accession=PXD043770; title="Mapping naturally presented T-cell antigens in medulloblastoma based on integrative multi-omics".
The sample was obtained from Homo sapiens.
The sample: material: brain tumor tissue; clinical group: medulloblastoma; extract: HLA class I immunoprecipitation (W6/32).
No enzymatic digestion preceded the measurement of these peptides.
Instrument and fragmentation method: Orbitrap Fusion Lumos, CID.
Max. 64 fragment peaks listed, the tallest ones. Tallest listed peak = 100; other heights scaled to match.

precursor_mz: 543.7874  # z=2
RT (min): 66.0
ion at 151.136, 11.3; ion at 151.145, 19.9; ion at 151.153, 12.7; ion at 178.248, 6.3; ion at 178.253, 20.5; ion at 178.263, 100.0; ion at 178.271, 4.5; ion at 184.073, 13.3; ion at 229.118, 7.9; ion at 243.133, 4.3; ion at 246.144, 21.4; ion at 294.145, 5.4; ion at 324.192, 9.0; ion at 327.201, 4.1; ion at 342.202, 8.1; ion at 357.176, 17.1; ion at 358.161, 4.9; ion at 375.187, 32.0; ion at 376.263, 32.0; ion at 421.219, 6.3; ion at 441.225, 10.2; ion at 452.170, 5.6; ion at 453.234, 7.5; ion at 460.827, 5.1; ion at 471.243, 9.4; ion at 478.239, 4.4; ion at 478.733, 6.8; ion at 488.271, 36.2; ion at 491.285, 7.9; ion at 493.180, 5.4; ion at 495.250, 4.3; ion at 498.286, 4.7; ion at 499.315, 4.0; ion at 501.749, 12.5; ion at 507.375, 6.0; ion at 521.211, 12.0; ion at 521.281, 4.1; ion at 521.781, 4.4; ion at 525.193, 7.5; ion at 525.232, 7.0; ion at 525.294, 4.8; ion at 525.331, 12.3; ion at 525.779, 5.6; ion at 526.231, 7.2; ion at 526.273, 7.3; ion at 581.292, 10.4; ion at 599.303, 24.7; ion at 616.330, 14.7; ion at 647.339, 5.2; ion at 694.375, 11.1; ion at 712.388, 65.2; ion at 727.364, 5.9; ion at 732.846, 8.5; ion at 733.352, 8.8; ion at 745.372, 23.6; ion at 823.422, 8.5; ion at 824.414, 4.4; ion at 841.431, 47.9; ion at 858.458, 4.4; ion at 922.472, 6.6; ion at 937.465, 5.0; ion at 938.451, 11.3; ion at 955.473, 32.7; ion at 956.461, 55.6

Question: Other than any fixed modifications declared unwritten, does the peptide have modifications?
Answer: No, nothing to report.

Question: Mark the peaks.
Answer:
| m/z | ion |
|---|---|
| 246.144 | y2+ |
| 375.187 | y3+ |
| 488.271 | y4+ |
| 616.330 | y5+ |
| 745.372 | y6+ |
| 858.458 | y7+ |
| 229.118 | b2+ |
| 342.202 | b3+ |
| 471.243 | b4+ |
| 599.303 | b5+ |
| 712.388 | b6+ |
| 841.431 | b7+ |
| 955.473 | b8+ |
| 357.176 | y3-H2O+ |
| 358.161 | y3-NH3+ |
| 727.364 | y6-H2O+ |
| 324.192 | b3-H2O+ |
| 453.234 | b4-H2O+ |
| 581.292 | b5-H2O+ |
| 694.375 | b6-H2O+ |
| 823.422 | b7-H2O+ |
| 937.465 | b8-H2O+ |
| 938.451 | b8-NH3+ |
| 243.133 | internal-IE |

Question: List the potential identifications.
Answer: EVIEQIENL
Certainty: 99%

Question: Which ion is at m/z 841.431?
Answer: The m/z 841.431 peak is b7+, meaning the first 7 residues (EVIEQIE), charge 1+.

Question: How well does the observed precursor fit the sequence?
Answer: With a calculated m/z of 543.7875, the error comes to -0.2 ppm.

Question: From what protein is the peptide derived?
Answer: NK-tumor recognition protein (NKTR, P30414), residues 148 to 156.

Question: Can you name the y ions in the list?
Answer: y2, y3, y4, y5, y6 and y7.